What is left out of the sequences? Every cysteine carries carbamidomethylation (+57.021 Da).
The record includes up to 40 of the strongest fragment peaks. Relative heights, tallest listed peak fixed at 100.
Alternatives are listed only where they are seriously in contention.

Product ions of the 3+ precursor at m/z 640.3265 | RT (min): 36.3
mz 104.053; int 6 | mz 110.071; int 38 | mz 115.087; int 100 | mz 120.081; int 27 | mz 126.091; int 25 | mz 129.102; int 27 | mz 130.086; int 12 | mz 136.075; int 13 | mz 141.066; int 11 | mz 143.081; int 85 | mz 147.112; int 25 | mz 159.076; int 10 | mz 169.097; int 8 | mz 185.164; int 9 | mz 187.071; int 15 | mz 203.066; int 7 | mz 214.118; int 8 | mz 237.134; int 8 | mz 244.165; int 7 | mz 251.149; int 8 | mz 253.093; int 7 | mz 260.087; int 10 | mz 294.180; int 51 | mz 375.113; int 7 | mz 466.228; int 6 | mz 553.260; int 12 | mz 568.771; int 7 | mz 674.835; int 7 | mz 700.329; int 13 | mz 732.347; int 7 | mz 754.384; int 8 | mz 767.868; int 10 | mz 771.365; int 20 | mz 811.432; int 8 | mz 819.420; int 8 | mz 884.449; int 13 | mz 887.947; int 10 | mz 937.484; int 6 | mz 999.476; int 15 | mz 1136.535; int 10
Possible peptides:
1) IVTGEQYMSVFK[+42.0106]SYPK (about even, 60%)
Observed mass: 1917.958 Da
Explained peaks: immonium M at 104.053 | immonium F at 120.081 | immonium K(ac)-NH3 at 126.091 | y(1)-H2O at 129.102 | y(1)-NH3 at 130.086 | immonium Y at 136.075 | y(1) at 147.112 | a(2) at 185.164 | y(2) at 244.165 | y(6) at 811.432

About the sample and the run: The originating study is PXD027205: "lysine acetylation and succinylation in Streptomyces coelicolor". The sample was obtained from Streptomyces coelicolor. Proteins were proteolysed with trypsin. Tandem mass spectra were obtained on Q Exactive HF-X by means of HCD fragmentation.